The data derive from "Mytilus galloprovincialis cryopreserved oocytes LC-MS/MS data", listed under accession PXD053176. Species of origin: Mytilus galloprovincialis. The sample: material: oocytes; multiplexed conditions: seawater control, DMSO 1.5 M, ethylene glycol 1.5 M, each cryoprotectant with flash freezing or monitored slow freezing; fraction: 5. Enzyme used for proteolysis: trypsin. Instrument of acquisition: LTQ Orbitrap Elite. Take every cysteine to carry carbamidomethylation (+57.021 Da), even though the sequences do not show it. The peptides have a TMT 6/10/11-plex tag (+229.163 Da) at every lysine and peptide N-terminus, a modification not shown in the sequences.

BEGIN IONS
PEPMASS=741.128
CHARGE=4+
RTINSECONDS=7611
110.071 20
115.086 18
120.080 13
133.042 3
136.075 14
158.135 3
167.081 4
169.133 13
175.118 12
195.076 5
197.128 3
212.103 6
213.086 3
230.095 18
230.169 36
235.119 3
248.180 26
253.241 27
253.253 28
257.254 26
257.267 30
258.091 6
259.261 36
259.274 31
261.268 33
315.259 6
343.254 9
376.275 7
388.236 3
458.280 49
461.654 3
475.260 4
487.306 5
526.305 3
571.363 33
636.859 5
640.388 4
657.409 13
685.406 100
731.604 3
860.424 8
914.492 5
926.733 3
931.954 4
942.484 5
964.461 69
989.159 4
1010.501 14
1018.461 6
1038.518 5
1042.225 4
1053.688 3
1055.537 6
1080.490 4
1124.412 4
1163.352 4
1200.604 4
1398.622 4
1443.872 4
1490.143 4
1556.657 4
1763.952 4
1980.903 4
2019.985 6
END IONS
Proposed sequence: IDINPCPVSEGNKDPNMFAGTAR
Estimated confidence: 0.90
PTMs: only the fixed ones | Chemical formula: C121[13C]8H207N33[15N]2O40S2 | Calculated monoisotopic mass: 2960.4890 Da | Explained intensity: 46% | Bond coverage: 8 of 22 | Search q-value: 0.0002
Labelled peaks:
b(4) 685.406
y(9) 964.461
b(2) 458.280
cleaved tag 230.169
b(3) 571.363
y(17)²⁺ 1010.501
a(4) 657.409
imm F 120.080
y(1) 175.118
b(1) 343.254
y(14)-NH3²⁺ 860.424
y(17) 2019.985
a(1) 315.259
b(6) 942.484
a(6) 914.492
y(5) 475.260
imm C(cam) 133.042